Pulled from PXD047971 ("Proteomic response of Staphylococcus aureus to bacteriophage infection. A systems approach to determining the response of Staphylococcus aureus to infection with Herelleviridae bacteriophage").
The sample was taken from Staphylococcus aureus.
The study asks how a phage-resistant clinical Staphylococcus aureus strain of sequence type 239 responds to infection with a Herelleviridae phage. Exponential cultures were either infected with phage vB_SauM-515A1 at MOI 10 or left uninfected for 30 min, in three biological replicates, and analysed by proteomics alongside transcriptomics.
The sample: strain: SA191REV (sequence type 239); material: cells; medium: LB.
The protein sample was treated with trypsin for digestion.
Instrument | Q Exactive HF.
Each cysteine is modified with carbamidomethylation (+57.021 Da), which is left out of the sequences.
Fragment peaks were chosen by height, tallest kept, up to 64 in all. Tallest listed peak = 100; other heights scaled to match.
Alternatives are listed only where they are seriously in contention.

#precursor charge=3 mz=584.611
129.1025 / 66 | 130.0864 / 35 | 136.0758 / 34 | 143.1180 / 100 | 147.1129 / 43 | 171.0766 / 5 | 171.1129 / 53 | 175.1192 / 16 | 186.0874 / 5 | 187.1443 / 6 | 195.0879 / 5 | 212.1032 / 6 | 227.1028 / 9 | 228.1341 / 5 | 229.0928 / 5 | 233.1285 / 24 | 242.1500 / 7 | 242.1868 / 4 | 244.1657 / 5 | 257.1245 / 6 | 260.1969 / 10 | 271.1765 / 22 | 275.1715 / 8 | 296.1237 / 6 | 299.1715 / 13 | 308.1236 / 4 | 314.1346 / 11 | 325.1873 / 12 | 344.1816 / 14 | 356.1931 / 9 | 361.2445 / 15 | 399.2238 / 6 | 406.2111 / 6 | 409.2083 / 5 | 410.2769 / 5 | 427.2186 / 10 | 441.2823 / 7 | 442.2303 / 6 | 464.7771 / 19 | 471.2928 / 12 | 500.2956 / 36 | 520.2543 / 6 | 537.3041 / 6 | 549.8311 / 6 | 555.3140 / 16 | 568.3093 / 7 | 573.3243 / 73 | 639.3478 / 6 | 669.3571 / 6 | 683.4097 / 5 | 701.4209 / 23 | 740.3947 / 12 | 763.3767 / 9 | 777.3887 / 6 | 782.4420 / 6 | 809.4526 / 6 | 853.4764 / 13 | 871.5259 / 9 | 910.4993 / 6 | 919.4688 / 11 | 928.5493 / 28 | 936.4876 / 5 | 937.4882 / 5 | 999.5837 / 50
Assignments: 147.1129 [y1 +K] | 275.1715 [y3 +GA] | 406.2111 [y4 +M] | 520.2543 [y5 +N] | 763.3767 [y8 +SGV] | 919.4688 [y10 +GV] | 129.1025 [y1-H2O] | 130.0864 [y1-NH3] | 233.1285 [a2] | 136.0758 [imm Y]
Best match: PYGSAYGHGVSGVNMGAK (likely); PYGSAYGHGVAGVNM[Oxidation]GAK (long shot)
The fragments do not clearly separate these candidates.